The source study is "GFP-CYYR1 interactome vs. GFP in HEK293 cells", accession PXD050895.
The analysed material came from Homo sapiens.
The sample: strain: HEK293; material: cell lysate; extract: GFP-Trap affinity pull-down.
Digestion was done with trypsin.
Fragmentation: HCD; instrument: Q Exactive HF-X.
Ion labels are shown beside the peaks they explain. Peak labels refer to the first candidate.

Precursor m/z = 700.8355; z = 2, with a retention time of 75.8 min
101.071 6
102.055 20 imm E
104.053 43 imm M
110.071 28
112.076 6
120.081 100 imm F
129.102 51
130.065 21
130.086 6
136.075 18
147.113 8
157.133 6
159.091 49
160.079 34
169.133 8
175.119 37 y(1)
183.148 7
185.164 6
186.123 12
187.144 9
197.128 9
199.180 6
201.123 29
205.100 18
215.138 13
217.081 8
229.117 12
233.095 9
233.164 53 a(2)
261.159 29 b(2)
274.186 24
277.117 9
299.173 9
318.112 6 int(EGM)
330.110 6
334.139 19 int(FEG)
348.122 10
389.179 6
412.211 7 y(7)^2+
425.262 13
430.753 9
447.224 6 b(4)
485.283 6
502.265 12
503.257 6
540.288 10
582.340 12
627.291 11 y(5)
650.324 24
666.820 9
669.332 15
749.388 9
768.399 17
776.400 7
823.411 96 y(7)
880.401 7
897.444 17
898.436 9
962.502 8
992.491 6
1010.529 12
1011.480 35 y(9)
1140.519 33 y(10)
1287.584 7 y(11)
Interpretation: IFEGMPVTFTCR
P(correct): 0.99
Also possible: none
Modified residues: none
Chemical formula: C63H97N15O17S2
Backbone bonds with an ion: 7 of 11
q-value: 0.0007
Source protein: Palladin (PALLD, Q8WX93)
Location: 1012-1023
Organism: Homo sapiens
Probably mixed in: MTDLSDNPIHESMWELEVEDLHR [z=4] - b(2) 233.095; b(3) 348.122; y(3) 425.262; y(4) 540.288; y(5) 669.332; y(6) 768.399; y(7) 897.444; y(8) 1010.529